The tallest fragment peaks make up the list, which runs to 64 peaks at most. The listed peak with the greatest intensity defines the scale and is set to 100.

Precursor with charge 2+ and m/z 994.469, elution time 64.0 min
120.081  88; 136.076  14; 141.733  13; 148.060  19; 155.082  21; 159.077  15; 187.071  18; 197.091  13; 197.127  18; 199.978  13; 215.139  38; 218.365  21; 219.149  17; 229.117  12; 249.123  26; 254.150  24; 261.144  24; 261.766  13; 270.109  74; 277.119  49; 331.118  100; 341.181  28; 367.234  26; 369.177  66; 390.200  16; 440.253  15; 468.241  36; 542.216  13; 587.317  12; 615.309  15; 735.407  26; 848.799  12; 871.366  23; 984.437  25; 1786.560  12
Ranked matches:
  GEGDQMPGVLPGDVVFEIE (confidence 70%)
Peaks accounted for:
120.081  88 <F immonium>; 136.076  14 <?>; 141.733  13 <?>; 148.060  19 <y1>; 155.082  21 <?>; 159.077  15 <a2>; 187.071  18 <b2>; 197.091  13 <?>; 197.127  18 <?>; 199.978  13 <?>; 215.139  38 <?>; 218.365  21 <?>; 219.149  17 <?>; 229.117  12 <?>; 249.123  26 <?>; 254.150  24 <PGV internal>; 261.144  24 <y2>; 261.766  13 <?>; 270.109  74 <PGD internal>; 277.119  49 <?>; 331.118  100 <?>; 341.181  28 <?>; 367.234  26 <PGVL internal>; 369.177  66 <PGDV internal>; 390.200  16 <FEI internal>; 440.253  15 <?>; 468.241  36 <PGDVV internal>; 542.216  13 <?>; 587.317  12 <?>; 615.309  15 <PGDVVF internal>; 735.407  26 <y6>; 848.799  12 <?>; 871.366  23 <b9>; 984.437  25 <b10>; 1786.560  12 <?>

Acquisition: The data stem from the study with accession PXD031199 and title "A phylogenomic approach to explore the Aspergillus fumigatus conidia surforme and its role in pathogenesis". Conditions of this sample: material: conidial surface peptides (trypsin shaving); medium: potato dextrose agar. Peptides were produced with trypsin as the protease. The spectra were recorded on Q Exactive HF.